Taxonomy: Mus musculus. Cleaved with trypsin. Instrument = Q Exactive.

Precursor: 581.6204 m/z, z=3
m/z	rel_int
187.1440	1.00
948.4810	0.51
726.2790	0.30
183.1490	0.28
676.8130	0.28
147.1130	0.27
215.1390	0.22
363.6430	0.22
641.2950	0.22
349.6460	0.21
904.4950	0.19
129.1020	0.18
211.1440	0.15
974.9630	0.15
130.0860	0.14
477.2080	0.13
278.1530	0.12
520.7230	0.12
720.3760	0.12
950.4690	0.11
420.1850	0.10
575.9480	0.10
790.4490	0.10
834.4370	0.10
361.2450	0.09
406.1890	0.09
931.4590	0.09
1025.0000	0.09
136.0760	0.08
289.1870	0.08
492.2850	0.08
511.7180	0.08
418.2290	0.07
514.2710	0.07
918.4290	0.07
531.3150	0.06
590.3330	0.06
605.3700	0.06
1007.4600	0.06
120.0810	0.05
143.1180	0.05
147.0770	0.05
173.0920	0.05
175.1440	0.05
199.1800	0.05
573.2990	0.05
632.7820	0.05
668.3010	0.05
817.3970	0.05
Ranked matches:
* SDDRDHLNSLQALMK - 0.99
Mods: none
Chemical formula: C71H119N23O26S
Monoisotopic mass: 1741.8417 Da
Error: -1.4 ppm
Share of listed intensity explained: 40%
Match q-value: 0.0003
Protein: Spectrin alpha chain, erythrocytic 1 (Spta1, P08032)
Protein positions: 1418-1432
Fragment matches:
| m/z | ion |
|---|---|
| 147.1130 | y(1)+ |
| 278.1530 | y(2)+ |
| 590.3330 | y(5)+ |
| 790.4490 | y(7)+ |
| 904.4950 | y(8)+ |
| 514.2710 | y(13)+++ |
| 726.2790 | b(6)+ |
| 363.6430 | b(6)++ |
| 420.1850 | b(7)++ |
| 477.2080 | b(8)++ |
| 520.7230 | b(9)++ |
| 641.2950 | b(11)++ |
| 676.8130 | b(12)++ |
| 129.1020 | y(1)-H2O+ |
| 130.0860 | y(1)-NH3+ |
| 511.7180 | b(9)-H2O++ |
| 632.7820 | b(11)-NH3++ |
| 668.3010 | b(12)-NH3++ |
| 575.9480 | prec-NH3+++ |